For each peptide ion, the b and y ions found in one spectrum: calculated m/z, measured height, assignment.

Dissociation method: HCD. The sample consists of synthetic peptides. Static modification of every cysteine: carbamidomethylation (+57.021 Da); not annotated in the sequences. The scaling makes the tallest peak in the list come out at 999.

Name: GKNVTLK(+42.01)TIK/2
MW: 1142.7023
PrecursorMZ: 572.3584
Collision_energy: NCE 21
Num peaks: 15
147.113 50 y1+
186.124 679 b2+
300.167 50 b3+
361.245 50 y3+
399.235 240 b4+
500.283 60 b5+
531.350 130 y4+
543.848 30 y9++
613.367 40 b6+
644.434 150 y5+
745.482 619 y6+
783.472 50 b7+
844.550 300 y7+
958.593 999 y8+
997.604 160 b9+

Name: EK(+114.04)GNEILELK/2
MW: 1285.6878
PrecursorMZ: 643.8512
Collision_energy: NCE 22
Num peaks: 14
147.113 200 y1+
260.197 380 y2+
372.188 260 b2+
389.239 350 y3+
502.324 350 y4+
579.330 160 y9++
615.408 140 y5+
744.450 90 y6+
785.379 70 b6+
858.493 90 y7+
898.463 100 b7+
915.515 999 y8+
1027.505 230 b8+
1140.589 100 b9+

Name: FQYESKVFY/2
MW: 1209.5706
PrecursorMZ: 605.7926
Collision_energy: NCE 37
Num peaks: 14
182.081 380 y1+
276.134 999 b2+
329.150 380 y2+
392.187 20 b6++
428.218 20 y3+
439.198 130 b3+
556.313 100 y4+
568.240 50 b4+
643.345 150 y5+
772.388 70 y6+
783.367 40 b6+
882.436 90 b7+
935.451 60 y7+
1029.504 10 b8+

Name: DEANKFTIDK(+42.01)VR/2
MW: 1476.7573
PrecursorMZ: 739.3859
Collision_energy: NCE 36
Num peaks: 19
175.119 170 y1+
245.077 599 b2+
274.187 40 y2+
316.114 160 b3+
430.157 30 b4+
444.293 340 y3+
524.811 50 y8++
558.252 10 b5+
559.320 210 y4+
581.833 20 y9++
617.351 20 y10++
672.404 220 y5+
681.872 10 y11++
705.320 60 b6+
773.452 849 y6+
920.520 999 y7+
1048.615 210 y8+
1162.658 110 y9+
1233.695 50 y10+

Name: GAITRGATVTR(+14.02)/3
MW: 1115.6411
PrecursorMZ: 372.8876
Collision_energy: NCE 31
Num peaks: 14
129.066 100 b2+
189.135 150 y1+
290.182 90 y2+
387.733 60 y7++
389.251 70 y3+
438.257 879 y8++
490.298 70 y4+
494.799 999 y9++
499.299 20 b5+
530.317 30 y10++
556.320 10 b6+
561.336 20 y5+
618.357 150 y6+
627.357 10 b7+

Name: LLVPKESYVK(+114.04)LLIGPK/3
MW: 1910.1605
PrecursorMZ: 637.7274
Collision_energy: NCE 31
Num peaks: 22
227.175 450 b2+
244.166 30 y2+
301.187 120 y3+
326.244 40 b3+
414.271 50 y4+
441.792 50 y7++
491.326 50 y8++
527.355 60 y5+
640.439 120 y6+
680.895 10 y11++
744.943 90 y12++
793.469 999 y13++
834.508 10 b14++
843.003 480 y14++
882.577 120 y7+
899.545 70 y15++
930.529 40 b8+
981.646 50 y8+
1029.598 10 b9+
1144.709 20 y9+
1231.741 40 y10+
1360.783 40 y11+

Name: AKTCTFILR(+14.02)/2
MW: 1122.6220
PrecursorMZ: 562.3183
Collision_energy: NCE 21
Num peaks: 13
189.135 80 y1+
200.139 549 b2+
301.187 80 b3+
302.219 50 y2+
415.303 40 y3+
461.218 30 b4+
462.752 70 y7++
526.800 190 y8++
663.419 80 y5+
822.418 40 b7+
823.449 230 y6+
924.497 999 y7+
935.502 50 b8+

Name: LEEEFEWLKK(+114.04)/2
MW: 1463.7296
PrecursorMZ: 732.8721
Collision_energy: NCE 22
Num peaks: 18
243.134 819 b2+
261.156 769 y1+
372.177 420 b3+
389.251 999 y2+
501.219 500 b4+
502.335 659 y3+
602.798 270 b9++
611.809 669 y8++
676.330 460 y9++
688.414 859 y4+
777.330 410 b6+
817.457 759 y5+
963.409 360 b7+
964.525 669 y6+
1076.494 659 b8+
1093.568 450 y7+
1204.589 220 b9+
1222.610 819 y8+